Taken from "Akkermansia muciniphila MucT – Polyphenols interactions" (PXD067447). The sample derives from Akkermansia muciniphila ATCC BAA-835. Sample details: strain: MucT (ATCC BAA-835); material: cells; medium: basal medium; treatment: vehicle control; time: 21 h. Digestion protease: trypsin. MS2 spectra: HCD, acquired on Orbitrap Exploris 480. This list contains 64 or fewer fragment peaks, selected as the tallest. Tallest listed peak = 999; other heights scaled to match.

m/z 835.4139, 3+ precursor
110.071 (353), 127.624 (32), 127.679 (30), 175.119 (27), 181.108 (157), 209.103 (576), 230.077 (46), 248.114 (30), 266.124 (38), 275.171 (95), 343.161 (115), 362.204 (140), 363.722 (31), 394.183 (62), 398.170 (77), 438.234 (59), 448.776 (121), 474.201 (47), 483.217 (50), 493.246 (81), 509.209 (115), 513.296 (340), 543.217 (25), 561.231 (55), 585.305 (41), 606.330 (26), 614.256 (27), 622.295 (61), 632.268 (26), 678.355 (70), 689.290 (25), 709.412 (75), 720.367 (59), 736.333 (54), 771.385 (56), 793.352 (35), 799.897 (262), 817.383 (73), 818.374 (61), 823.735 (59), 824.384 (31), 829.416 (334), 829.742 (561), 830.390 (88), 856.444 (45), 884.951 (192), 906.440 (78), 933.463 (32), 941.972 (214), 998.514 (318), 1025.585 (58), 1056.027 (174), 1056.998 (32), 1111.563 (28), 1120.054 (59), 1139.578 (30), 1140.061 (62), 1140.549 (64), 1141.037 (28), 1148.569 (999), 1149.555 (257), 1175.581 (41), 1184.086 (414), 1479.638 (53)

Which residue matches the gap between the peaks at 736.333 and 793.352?
Measured gap 57.019 versus residue mass 57.021: a match to glycine (G).

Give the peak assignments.
m/z 175.12: y1 +R
m/z 363.72: y7 2+
m/z 448.78: y9 2+ +GL
m/z 1025.59: y10 +E
m/z 513.30: y10 2+
m/z 678.36: y13 2+ +NTD
m/z 771.39: y15 2+ +GE
m/z 799.90: y16 2+ +G
m/z 856.44: y17 2+ +I
m/z 884.95: y18 2+ +G
m/z 941.97: y19 2+ +N
m/z 998.51: y20 2+ +L
m/z 1056.03: y21 2+ +D
m/z 1120.05: y22 2+ +Q
m/z 1148.57: y23 2+ +G
m/z 1184.09: y24 2+ +A
m/z 209.10: b2 +HA
m/z 266.12: b3 +G
m/z 394.18: b4 +Q
m/z 509.21: b5 +D
m/z 622.30: b6 +L
m/z 736.33: b7 +N
m/z 793.35: b8 +G
m/z 906.44: b9 +I
m/z 1479.64: b15
m/z 709.41: y7-NH3
m/z 933.46: y19-NH3 2+
m/z 1140.06: y23-NH3 2+
m/z 1175.58: y24-NH3 2+
m/z 248.11: b3-H2O
m/z 1057.00: b21-H2O 2+
m/z 181.11: a2
m/z 829.42: precursor-H2O 3+
m/z 829.74: precursor-NH3 3+
m/z 343.16: internal-DLN
m/z 110.07: imm(H)

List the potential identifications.
HAGQDLNGIGGENTDEGLPVRAAGR
P(correct): 99%

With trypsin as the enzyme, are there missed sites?
1 missed: after R21.

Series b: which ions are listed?
b2, b3, b4, b5, b6, b7, b8, b9 and b15.

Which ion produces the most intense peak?
m/z: 1148.569 | Ion: y23 2+ | Description: the last 23 residues (GQDLNGIGGENTDEGLPVRAAGR), charge 2+

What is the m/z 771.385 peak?
m/z 771.385 is identified as y15 2+, representing the last 15 residues (GENTDEGLPVRAAGR), charge 2+.